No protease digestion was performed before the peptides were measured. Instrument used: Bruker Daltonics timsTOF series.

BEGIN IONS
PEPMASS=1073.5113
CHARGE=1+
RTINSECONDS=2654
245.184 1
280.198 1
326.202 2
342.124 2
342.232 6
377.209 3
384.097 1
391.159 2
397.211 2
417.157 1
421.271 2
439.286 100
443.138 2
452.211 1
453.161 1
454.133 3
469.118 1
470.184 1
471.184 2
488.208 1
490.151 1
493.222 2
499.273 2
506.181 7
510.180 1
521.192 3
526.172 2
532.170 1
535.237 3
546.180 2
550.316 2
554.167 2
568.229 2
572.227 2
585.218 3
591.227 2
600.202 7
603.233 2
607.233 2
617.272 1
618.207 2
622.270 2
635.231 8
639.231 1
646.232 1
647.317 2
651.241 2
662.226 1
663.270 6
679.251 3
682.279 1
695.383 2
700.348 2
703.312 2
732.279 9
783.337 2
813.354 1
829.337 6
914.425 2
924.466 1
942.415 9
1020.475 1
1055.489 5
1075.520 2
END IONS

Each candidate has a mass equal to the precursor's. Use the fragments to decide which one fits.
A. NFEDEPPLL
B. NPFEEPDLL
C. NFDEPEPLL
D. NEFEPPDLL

Answer: A
Per candidate, the matched b and y ions number 9 for A, 5 for B, 7 for C and 5 for D.

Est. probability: 99%
Fragment matches: 245.18 is y2+; 342.12 is internal-DEP; 342.23 is y3+; 391.16 is b3+; 439.29 is y4+; 506.18 is b4+; 521.19 is internal-FEDE; 550.32 is y5-H2O+; 607.23 is a5+; 618.21 is b5-NH3+; 635.23 is b5+; 732.28 is b6+; 829.34 is b7+; 914.43 is a8+; 942.42 is b8+; 1055.49 is precursor-H2O+